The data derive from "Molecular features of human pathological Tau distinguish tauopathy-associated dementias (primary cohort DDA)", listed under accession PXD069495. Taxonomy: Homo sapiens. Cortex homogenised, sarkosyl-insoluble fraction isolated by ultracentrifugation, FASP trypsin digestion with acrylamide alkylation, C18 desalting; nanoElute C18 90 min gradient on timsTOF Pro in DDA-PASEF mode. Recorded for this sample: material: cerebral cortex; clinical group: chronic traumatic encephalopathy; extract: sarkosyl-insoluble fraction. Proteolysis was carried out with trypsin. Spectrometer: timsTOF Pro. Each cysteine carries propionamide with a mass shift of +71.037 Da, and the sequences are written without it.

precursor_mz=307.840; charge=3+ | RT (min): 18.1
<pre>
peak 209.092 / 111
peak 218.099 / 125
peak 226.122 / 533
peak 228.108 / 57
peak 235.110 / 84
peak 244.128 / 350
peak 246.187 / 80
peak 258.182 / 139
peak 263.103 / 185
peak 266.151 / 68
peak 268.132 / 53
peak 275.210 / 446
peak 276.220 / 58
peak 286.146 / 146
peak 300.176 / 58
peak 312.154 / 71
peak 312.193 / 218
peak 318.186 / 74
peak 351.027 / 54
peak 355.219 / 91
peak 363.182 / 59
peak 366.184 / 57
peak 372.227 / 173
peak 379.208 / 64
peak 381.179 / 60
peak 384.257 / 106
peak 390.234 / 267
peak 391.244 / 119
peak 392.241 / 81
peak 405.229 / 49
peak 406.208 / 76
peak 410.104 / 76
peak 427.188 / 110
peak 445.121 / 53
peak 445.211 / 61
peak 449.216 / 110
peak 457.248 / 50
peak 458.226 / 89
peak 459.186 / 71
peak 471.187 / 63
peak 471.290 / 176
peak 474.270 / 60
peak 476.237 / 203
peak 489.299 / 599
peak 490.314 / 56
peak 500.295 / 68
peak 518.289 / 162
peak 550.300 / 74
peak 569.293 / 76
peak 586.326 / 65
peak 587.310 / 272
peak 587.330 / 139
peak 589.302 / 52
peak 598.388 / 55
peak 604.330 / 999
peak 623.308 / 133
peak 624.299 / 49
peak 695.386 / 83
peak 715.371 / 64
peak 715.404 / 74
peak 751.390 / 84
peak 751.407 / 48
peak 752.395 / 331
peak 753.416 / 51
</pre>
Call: AVFDVDKK
Probability: 99%
Mods: none; Molecular formula: C42H68N10O13; Monoisotopic mass: 920.4967 Da; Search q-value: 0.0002; Protein: Succinyl-CoA:3-ketoacid coenzyme A transferase 1, mitochondrial (OXCT1, P55809); Position in protein: 474-481; Organism: Homo sapiens; Stretches of unproven order: A1-V2
Fragment matches:
m/z 604.330: y5
m/z 489.299: y4
m/z 275.210: y2
m/z 587.310: y5-NH3
m/z 390.234: y3
m/z 471.290: y4-H2O
m/z 372.227: y3-H2O
m/z 258.182: y2-NH3
m/z 458.226: internal-DVDK
m/z 318.186: b3
m/z 586.326: y5-H2O
m/z 300.176: b3-H2O
m/z 751.407: y6